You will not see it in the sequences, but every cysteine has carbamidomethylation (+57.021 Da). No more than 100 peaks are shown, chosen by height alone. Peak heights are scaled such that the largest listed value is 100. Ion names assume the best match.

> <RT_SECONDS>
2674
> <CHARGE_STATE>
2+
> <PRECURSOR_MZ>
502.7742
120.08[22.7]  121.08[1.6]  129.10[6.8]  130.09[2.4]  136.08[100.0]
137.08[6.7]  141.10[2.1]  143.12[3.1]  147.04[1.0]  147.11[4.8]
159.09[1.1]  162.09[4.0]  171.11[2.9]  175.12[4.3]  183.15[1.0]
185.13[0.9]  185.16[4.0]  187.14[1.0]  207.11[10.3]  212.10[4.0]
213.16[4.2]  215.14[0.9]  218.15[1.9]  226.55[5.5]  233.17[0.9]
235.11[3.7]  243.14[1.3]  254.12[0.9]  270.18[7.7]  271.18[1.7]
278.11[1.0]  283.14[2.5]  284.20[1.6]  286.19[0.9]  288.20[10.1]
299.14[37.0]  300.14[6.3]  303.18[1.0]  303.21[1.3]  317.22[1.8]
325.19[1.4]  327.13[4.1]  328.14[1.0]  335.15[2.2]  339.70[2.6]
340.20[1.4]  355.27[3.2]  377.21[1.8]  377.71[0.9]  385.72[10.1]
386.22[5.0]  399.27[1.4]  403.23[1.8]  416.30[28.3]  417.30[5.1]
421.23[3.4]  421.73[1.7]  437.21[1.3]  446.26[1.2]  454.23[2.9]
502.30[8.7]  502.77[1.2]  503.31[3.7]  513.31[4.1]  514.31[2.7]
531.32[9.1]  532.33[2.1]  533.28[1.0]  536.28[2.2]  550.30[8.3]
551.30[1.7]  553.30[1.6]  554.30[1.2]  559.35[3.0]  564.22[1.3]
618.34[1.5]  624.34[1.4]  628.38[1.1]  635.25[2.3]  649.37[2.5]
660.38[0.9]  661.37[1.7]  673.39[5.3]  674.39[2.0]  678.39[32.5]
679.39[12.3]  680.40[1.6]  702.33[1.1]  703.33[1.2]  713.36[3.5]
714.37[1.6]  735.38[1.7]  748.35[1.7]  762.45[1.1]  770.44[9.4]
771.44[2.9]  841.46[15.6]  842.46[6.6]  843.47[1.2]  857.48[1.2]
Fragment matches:
147.11 → y1
218.15 → y2
317.22 → y3
446.26 → y4
559.35 → y5
673.39 → y6
770.44 → y7
385.72 → y7^2+
857.48 → y8
235.11 → b2
129.10 → y1-H2O
130.09 → y1-NH3
377.21 → y7-NH3^2+
207.11 → a2
120.08 → immonium F
121.08 → immonium F M+1
377.71 → y7-NH3^2+ M+1
386.22 → y7^2+ M+1
674.39 → y6 M+1
771.44 → y7 M+1
Peptide call: FSPNLEVAK [0.99]
PTMs: none | Elemental formula: C46H73N11O14 | Monoisotopic mass: 1003.5338 Da | Precursor error: +0.0 ppm | Neutral mass: 1003.534 Da | Peptide ends: one end was not made by the enzyme

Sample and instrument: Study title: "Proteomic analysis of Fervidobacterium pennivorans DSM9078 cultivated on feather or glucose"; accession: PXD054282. organism=Fervidobacterium pennivorans DSM 9078. Proteins were digested with trypsin. Tandem mass spectra were obtained on Orbitrap Exploris 480.